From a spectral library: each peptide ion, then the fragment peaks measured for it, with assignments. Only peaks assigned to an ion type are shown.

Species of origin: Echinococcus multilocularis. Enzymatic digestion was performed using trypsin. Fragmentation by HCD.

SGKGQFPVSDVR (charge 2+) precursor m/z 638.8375
101.07 62 [Q immonium],
175.12 232 [y1],
186.09 68 [internal-GQ],
186.12 159 [internal-GK],
255.14 51 [b3-H2O],
273.16 74 [b3],
274.19 1000 [y2],
312.16 73 [b4-H2O],
330.18 114 [b4],
333.15 50 [internal-GQF],
441.21 46 [b5-NH3],
458.24 104 [b5],
566.81 69 [y10^2],
587.29 40 [b6-H2O],
605.31 151 [b6],
629.83 41 [prec-H2O^2],
630.33 42 [prec-NH3^2],
655.34 40 [y6-NH3],
672.37 619 [y6],
819.44 363 [y7],
987.49 42 [y9-NH3],
1003.47 51 [b10],
1004.51 479 [y9]
ID confidence: almost certain, 99%

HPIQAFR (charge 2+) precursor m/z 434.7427
70.07 542 [P immonium],
84.05 240 [Q-NH3 immonium],
86.10 374 [L/I immonium],
101.07 81 [Q immonium],
110.07 1000 [H immonium],
112.09 67 [R-NH3 immonium],
120.08 403 [F immonium],
158.09 77 [y1-NH3],
175.12 292 [y1],
183.15 245 [internal-PI-CO],
211.14 55 [internal-PI],
235.12 115 [b2],
330.19 115 [b3-H2O],
425.74 232 [prec-H2O^2],
521.28 146 [y4],
634.37 78 [y5],
731.42 191 [y6]
ID confidence: almost certain, 99%

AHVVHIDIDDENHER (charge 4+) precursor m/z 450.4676
175.12 496 [y1],
181.11 299 [a2],
201.12 974 [internal-ID-CO],
209.10 1000 [b2],
209.14 244 [internal-HV-CO],
221.11 204 [y3^2],
229.12 323 [internal-ID],
237.13 387 [internal-HV],
304.16 419 [y2],
308.17 596 [b3],
333.65 180 [y5-H2O^2],
336.20 297 [internal-HVV],
386.71 164 [b7^2],
400.17 156 [y6^2],
407.24 238 [b4],
441.22 304 [y3],
457.68 244 [y7^2],
464.88 162 [y11^3],
473.26 218 [internal-HVVH],
516.31 146 [a5],
544.30 174 [b5],
555.26 262 [y4],
571.74 210 [y9^2],
684.30 241 [y5],
799.33 243 [y6],
897.33 186 [y7-NH3],
914.35 467 [y7],
1142.46 147 [y9]
ID confidence: almost certain, 99%

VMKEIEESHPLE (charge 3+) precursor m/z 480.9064
102.06 557 [E immonium],
104.05 271 [M immonium],
110.07 986 [H immonium],
148.06 501 [y1],
203.12 605 [a2],
358.20 1000 [y3],
488.25 278 [b4],
582.28 329 [y5],
711.32 323 [y6],
1082.49 267 [y9]
ID confidence: almost certain, 99%

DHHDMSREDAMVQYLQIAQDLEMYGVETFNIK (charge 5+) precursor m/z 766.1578
262.12 94 [internal-FN],
315.13 229 [internal-AQD],
358.16 109 [internal-DLE],
374.24 161 [y3],
405.21 84 [internal-QYL],
428.21 111 [internal-IAQD],
521.31 171 [y4],
597.73 242 [b10^2],
622.36 323 [y5],
663.25 446 [b11^2],
712.79 355 [b12^2],
733.39 154 [y6-H2O],
751.40 601 [y6],
767.82 110 [b13-H2O^2],
776.82 1000 [b13^2],
858.35 512 [b14^2],
907.49 789 [y8],
914.89 218 [b15^2],
978.92 430 [b16^2],
1035.46 137 [b17^2],
1070.55 327 [y9],
1192.52 94 [b20^2],
1201.59 152 [y10]
ID confidence: almost certain, 99%

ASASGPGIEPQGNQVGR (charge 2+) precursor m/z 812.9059
155.08 94 [internal-GP],
159.08 36 [b2],
175.12 50 [y1],
212.10 115 [b3-H2O],
232.14 100 [y2],
268.17 58 [internal-PGI],
299.14 37 [b4-H2O],
331.21 39 [y3],
397.21 106 [internal-PGIE],
428.23 43 [y8^2],
510.23 43 [b7-H2O],
623.32 31 [b8-H2O],
626.33 167 [y12^2],
630.33 85 [y6],
803.90 35 [prec-H2O^2],
838.42 43 [y8-NH3],
855.44 1000 [y8],
966.47 83 [y9-H2O],
967.46 37 [y9-NH3],
984.49 470 [y9],
1097.57 72 [y10],
1154.59 85 [y11],
1251.64 173 [y12],
1308.68 69 [y13]
ID confidence: almost certain, 99%